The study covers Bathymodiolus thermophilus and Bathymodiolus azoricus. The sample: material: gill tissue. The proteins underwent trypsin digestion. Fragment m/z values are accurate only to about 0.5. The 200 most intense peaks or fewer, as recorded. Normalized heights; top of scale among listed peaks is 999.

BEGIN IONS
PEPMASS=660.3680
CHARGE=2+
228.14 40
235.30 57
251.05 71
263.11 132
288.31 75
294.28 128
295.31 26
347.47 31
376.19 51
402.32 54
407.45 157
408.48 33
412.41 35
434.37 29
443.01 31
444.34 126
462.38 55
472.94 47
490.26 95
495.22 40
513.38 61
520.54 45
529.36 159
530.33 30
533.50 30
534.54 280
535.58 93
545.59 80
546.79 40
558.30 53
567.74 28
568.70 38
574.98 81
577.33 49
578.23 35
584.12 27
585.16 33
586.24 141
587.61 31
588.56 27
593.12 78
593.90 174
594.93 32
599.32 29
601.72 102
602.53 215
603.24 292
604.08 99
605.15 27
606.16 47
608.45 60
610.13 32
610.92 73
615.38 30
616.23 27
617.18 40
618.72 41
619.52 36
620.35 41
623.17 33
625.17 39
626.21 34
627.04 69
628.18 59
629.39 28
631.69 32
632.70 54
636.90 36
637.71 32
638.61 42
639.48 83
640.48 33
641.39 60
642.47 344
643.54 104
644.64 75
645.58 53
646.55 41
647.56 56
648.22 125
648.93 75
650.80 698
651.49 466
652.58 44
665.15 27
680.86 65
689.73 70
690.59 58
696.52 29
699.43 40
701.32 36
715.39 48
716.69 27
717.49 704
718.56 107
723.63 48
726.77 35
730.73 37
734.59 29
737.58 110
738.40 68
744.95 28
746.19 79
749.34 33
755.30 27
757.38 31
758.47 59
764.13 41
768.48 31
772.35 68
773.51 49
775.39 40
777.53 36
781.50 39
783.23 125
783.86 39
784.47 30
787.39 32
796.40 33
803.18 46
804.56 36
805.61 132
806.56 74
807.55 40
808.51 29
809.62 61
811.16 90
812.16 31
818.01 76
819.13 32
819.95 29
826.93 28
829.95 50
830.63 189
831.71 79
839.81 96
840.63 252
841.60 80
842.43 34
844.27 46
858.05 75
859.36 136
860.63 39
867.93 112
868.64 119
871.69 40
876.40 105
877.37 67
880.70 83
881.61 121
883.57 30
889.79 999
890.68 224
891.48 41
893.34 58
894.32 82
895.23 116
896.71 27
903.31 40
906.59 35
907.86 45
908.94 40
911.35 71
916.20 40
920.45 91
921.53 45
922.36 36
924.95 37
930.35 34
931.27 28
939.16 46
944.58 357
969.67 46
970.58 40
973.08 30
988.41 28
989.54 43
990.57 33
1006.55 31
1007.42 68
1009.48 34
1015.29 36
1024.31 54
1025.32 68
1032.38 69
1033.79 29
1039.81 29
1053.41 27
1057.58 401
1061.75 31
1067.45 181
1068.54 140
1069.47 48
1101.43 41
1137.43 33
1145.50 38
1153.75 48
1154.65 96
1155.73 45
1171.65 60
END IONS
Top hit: VYLNIDGTGVLR (confidence 99%)
Modifications: none | Formula: C59H98N16O18 | Precursor error: -2.3 ppm | Cleavages seen: 8 of 11 | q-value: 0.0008
Assignments: 263.11 is b_2 | 288.31 is y_2 | 376.19 is b_3 | 444.34 is y_4 | 490.26 is b_4 | 529.36 is y_10 2+ | 586.24 is b_5-NH3 | 602.53 is y_6 | 603.24 is b_5 | 604.08 is b_5 M+1 | 651.49 is prec-H2O 2+ | 717.49 is y_7 | 775.39 is b_7 | 830.63 is y_8 | 831.71 is y_8 M+1 | 859.36 is b_8-NH3 | 876.40 is b_8 | 877.37 is b_8 M+1 | 944.58 is y_9 | 1057.58 is y_10